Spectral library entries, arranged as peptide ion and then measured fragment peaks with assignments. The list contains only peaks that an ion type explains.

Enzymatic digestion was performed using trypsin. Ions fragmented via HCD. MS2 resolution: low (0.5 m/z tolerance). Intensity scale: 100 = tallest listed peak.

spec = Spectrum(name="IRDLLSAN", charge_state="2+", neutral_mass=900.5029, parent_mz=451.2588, peaks=[(115.99, 4.3, "y1-NH3"), (133.00, 100.0, "y1"), (187.02, 11.7, "y2-NH3"), (204.04, 13.3, "y2"), (253.11, 16.3, "b2-NH3"), (270.13, 7.6, "b2"), (368.10, 14.4, "b3-NH3"), (369.02, 3.3, "b3-NH3 13C"), (385.19, 30.4, "b3"), (470.27, 13.6, "a4"), (481.21, 7.2, "b4-NH3"), (498.24, 30.0, "b4"), (583.38, 26.7, "a5"), (611.34, 17.1, "b5"), (670.34, 19.6, "a6"), (680.33, 26.8, "b6-H2O"), (698.36, 26.5, "b6"), (699.31, 7.8, "b6 13C"), (741.41, 48.1, "a7"), (769.53, 9.7, "b7")])
Conf.: high